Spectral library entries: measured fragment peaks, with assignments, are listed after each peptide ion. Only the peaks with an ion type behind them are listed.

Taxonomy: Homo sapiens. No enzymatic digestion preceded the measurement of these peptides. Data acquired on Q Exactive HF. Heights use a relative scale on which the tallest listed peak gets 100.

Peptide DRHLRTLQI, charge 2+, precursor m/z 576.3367
84.045 4 "Q-NH3 immonium"
86.097 14 "L/I immonium"
101.071 4 "Q immonium"
110.072 3 "H immonium"
132.102 3 "y1"
242.150 5 "y2-H2O"
243.134 3 "y2-NH3"
255.109 7 "b2-NH3"
260.161 2 "y2"
272.136 5 "b2"
409.197 1 "b3"
446.757 1 "b7(2+)"
502.274 1 "b8-NH3(2+)"
743.478 3 "y6"
762.401 3 "b6-NH3"
875.483 7 "b7-NH3"
880.537 18 "y7"
1003.546 2 "b8-NH3"
1036.639 22 "y8"
1151.665 100 "p"
Probability: 99%

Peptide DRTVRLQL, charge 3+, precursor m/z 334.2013
72.082 24 "V immonium"
74.061 3 "T immonium"
84.045 41 "Q-NH3 immonium"
86.097 100 "L/I immonium"
88.040 5 "a1"
101.072 7 "Q immonium"
132.102 26 "y1"
243.134 7 "y2-NH3"
255.109 7 "b2-NH3"
270.193 3 "int(RL)"
272.136 11 "b2"
305.675 2 "b5-H2O(2+)"
345.190 3 "a3"
355.173 3 "b3-H2O"
373.183 16 "b3"
398.251 2 "int(RLQ)"
426.739 3 "b7-NH3(2+)"
444.256 4 "a4"
472.252 3 "b4"
512.320 26 "y4-NH3"
529.347 2 "y4"
611.327 3 "b5-NH3"
628.354 34 "b5"
713.441 11 "a6"
741.442 11 "b6"
841.501 25 "a7"
869.495 30 "b7"
Probability: 99%